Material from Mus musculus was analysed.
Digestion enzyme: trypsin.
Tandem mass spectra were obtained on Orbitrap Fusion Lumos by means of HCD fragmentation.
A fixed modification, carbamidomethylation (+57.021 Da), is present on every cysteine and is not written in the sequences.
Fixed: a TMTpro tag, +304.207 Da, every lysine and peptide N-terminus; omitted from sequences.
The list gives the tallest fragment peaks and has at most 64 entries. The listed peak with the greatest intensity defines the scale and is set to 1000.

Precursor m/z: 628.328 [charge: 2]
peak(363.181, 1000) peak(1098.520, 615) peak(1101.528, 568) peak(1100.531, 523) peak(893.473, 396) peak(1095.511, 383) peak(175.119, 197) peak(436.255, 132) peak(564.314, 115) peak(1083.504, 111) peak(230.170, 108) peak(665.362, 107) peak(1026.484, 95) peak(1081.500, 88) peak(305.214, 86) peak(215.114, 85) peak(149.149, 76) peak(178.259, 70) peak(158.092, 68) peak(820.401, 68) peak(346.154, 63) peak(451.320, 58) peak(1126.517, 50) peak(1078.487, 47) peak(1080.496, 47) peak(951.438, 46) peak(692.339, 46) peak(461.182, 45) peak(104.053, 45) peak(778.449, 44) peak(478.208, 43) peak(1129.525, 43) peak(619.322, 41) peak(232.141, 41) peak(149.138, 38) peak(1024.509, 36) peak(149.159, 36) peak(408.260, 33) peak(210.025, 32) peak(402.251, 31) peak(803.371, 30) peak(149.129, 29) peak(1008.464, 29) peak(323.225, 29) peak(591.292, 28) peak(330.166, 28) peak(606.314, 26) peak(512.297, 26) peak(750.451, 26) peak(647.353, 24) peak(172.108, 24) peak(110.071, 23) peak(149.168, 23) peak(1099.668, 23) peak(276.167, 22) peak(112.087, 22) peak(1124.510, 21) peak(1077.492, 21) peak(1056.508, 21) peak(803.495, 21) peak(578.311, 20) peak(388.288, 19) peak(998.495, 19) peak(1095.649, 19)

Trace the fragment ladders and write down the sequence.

The precursor, m/z 628.328 with charge state 2+, has neutral mass 1254.641 Da.

y series, read from the C-terminus, beginning at water plus a proton (19.018):
y1 175.119: +156.101 = R
y2 232.141: +57.022 = G
y3 363.181: +131.040 = M
y4 478.208: +115.027 = D
y5 591.292: +113.084 = L/I
y6 692.339: +101.047 = T
y7 820.401: +128.062 = Q
Last y -> MH+ (whole peptide): 435.25 = M with the terminal +304.21

b series, read from the N-terminus, starting from a proton (1.007):
b1 436.255: +435.248 = M with the terminal +304.21
b2 564.314: +128.059 = Q
b3 665.362: +101.048 = T
b4 778.449: +113.087 = L/I
b5 893.473: +115.024 = D
b6 1024.509: +131.036 = M
Taking water and the last b ion from MH+ leaves 213.13 = a gap that fits G + R, or N + V (order open)

The sequence assigned to this spectrum is MQTLDMGR, and its computed mass is 1254.639 Da. The mass differences alone cannot distinguish L from I.

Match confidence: 0.99
Fragment annotation: 104.053 imm. M | 112.087 imm. R-NH3 | 158.092 y1-NH3+ | 175.119 y1+ | 215.114 y2-NH3+ | 232.141 y2+ | 305.214 whole tag | 330.166 internal TLD | 346.154 y3-NH3+ | 363.181 y3+ | 408.260 a1+ | 436.255 b1+ | 461.182 y4-NH3+ | 478.208 y4+ | 564.314 b2+ | 591.292 y5+ | 619.322 prec-H2O++ | 647.353 b3-H2O+ | 665.362 b3+ | 692.339 y6+ | 750.451 a4+ | 778.449 b4+ | 803.371 y7-NH3+ | 820.401 y7+ | 893.473 b5+ | 1024.509 b6+